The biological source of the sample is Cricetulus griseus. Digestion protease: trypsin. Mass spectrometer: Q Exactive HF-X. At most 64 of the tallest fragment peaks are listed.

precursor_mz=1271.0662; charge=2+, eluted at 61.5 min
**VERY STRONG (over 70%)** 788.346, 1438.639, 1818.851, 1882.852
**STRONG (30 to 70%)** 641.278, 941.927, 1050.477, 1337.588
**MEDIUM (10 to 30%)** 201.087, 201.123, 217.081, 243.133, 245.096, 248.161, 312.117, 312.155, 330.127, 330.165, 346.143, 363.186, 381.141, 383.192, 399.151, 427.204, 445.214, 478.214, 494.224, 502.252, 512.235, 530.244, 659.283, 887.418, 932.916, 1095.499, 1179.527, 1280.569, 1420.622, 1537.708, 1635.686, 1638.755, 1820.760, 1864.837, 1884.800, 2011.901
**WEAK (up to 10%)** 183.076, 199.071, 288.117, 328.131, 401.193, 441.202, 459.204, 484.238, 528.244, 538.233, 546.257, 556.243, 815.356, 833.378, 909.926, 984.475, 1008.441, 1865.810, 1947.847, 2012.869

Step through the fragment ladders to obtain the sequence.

The precursor at m/z 1271.0662 with charge 2+ has a neutral mass of 2540.118 Da.

y ladder from the C-terminus, baseline water + proton = 19.018:
y2 248.161: +229.143 = possibly K + T (order not shown)
y3 363.186: +115.025 = D
y4 478.214: +115.028 = tentatively D
y5 641.278: +163.064 = Y
y6 788.346: +147.068 = F
y7 887.418: +99.072 = V
y8 1050.477: +163.059 = Y
y9 1179.527: +129.050 = E
y10 1280.569: +101.042 = T
y11 1337.588: +57.019 = G
y12 1438.639: +101.051 = T
y13 1537.708: +99.069 = V
y14 1638.755: +101.047 = T
y16 1882.852: +244.097 = possibly M(+15.99) + P (order not shown)
y17 2011.901: +129.049 = E
Delta (MH+ - last y): 529.22 = an unassigned stretch

The b-ion series, read from the N-terminus, with a start of 1.007 (one proton):
b2 201.087: +200.080 = possibly A + E, or C + P (order not shown)
b3 330.127: +129.040 = E
b5 530.244: +200.117 = possibly L/I + S, or T + V (order not shown)
b6 659.283: +129.039 = E

These singly charged ions give only part of the sequence: [200.080 Da]E[200.117 Da]E[244.097 Da]TVTGTEYVFY[115.028 Da]D[229.143 Da].

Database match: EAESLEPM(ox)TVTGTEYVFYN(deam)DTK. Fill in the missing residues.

EA accounts for the 200.080 gap (calc. 200.080).
SL accounts for the 200.117 gap (calc. 200.116).
PM(ox) accounts for the 244.097 gap (calc. 244.088).
N(deam) accounts for the 115.028 gap (calc. 115.027).
TK accounts for the 229.143 gap (calc. 229.143).
The peptide's calculated mass is 2540.115 Da.

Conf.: near certain, 98%
Peak labels: 1882.852 -> y16, 1438.639 -> y12, 1818.851 -> y16-CH4SO, 788.346 -> y6, 1337.588 -> y11, 641.278 -> y5, 941.927 -> y16 2+, 1050.477 -> y8, 1638.755 -> y14, 512.235 -> b5-H2O, 887.418 -> y7, 399.151 -> b4-H2O, 1537.708 -> y13, 248.161 -> y2, 245.096 -> internal PM(ox), 330.127 -> b3, 530.244 -> b5, 445.214 -> internal PM(ox)TV, 478.214 -> y4, 659.283 -> b6, 312.155 -> internal ESL-H2O, 312.117 -> b3-H2O, 1179.527 -> y9, 346.143 -> internal PM(ox)T, 201.087 -> b2, 502.252 -> a5, 201.123 -> internal SL, 932.916 -> y16-H2O 2+, 1864.837 -> y16-H2O, 243.133 -> internal LE, 1420.622 -> y12-H2O, 363.186 -> y3, 1280.569 -> y10, 330.165 -> internal ESL, 217.081 -> internal ES, 2011.901 -> y17, 183.076 -> b2-H2O, 909.926 -> y16-CH4SO 2+, 328.131 -> internal PM(ox)T-H2O, 546.257 -> internal PM(ox)TVT, 199.071 -> internal ES-H2O, 1865.810 -> y16-NH3, 288.117 -> internal AES